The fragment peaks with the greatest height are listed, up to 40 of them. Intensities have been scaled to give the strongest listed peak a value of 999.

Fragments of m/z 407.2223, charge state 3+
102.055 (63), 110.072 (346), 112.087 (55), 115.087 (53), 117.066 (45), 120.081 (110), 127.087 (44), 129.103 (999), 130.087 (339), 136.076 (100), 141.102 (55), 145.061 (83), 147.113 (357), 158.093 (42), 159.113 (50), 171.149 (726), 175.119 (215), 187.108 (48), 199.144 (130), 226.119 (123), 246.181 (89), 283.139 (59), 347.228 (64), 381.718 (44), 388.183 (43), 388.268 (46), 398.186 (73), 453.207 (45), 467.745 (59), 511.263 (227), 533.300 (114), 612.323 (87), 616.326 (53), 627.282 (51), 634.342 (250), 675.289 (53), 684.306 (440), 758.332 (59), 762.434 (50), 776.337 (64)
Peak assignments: 147.11 = y1 +K | 246.18 = y2 +V | 347.23 = y3 +T | 533.30 = y5 +GE | 634.34 = y6 +T | 762.43 = y7 +K | 381.72 = y7(2+) | 467.75 = y9(2+) +GD | 511.26 = y10(2+) +S | 199.14 = b2 +VV | 129.10 = y1-18 | 130.09 = y1-17 | 616.33 = y6-18 | 171.15 = a2 | 117.07 = internal SG-28 | 145.06 = internal SG | 159.11 = internal VS-28 | 187.11 = internal VS | 388.18 = internal SGDK | 102.06 = immonium E
Candidate: VVSGDKTGETVK (confidence 99%)
Monoisotopic mass: 1218.6456 Da; Intensity explained: 64%; Backbone bonds with an ion: 8 of 11; Protein: Dihydrolipoyl dehydrogenase (NCU02407, Q7S477); Species: Neurospora crassa; Residues the ladder does not order: G4-D5, G8-E9

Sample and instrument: The sample comes from Neurospora crassa. Recorded for this sample: strain: FGSC 2489; genotype: wild type; medium: Vogel's salts, pre-grown on 2% sucrose; treatment: D-galacturonic acid + L-rhamnose; dose: 1 mM each; time: 2 minute. The proteins underwent trypsin digestion. MS/MS acquired on Q Exactive.